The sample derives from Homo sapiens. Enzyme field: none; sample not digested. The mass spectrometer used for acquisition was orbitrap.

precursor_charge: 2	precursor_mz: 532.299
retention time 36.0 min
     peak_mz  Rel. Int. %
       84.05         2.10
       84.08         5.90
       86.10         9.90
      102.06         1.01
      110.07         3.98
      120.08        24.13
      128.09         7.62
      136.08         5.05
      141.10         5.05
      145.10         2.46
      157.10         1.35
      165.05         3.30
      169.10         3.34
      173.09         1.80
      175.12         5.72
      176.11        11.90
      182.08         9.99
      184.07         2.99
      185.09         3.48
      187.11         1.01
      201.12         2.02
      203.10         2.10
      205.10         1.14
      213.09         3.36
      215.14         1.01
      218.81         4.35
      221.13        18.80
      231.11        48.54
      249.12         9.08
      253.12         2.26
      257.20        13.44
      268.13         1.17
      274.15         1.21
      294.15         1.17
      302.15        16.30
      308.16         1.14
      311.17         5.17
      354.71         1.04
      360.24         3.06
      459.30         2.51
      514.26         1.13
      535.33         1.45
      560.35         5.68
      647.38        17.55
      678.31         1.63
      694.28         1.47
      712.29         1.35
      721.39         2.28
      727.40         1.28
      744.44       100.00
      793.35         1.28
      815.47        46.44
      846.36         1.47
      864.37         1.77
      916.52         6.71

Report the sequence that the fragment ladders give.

Since the precursor at m/z 532.299 has charge 2+, its neutral mass is 1062.583 Da.

Here is the y series, read from the C-terminus and starting from water plus a proton (19.018):
y1 175.12: +156.10 = R
y3 360.24: +185.12 = perhaps G + K (order unknown)
y4 459.30: +99.06 = V
y5 560.35: +101.05 = T
y6 647.38: +87.03 = S
y7 744.44: +97.06 = P
y8 815.47: +71.03 = A
y9 916.52: +101.05 = T
MH+ minus the last y ion: 147.07 = F

The steps fix FTAPSTV{185.12}R, where a mass stands for residues that they leave open.

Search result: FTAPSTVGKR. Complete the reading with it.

GK accounts for the 185.12 gap (calc. 185.116).
Calculated mass 1062.582 Da; observed 1062.583 Da.

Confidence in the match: confident
What each peak is: 84.08 = K-NH3 immonium, 120.08 = F immonium, 141.10 = internal AP-CO, 145.10 = internal TA-CO, 157.10 = internal VG, 169.10 = internal AP, 173.09 = internal TA, 175.12 = y1+, 185.09 = internal PS, 201.12 = internal TV, 221.13 = a2+, 231.11 = b2-H2O+, 249.12 = b2+, 302.15 = b3-H2O+, 360.24 = y3+, 459.30 = y4+, 560.35 = y5+, 647.38 = y6+, 727.40 = y7-NH3+, 744.44 = y7+, 815.47 = y8+, 916.52 = y9+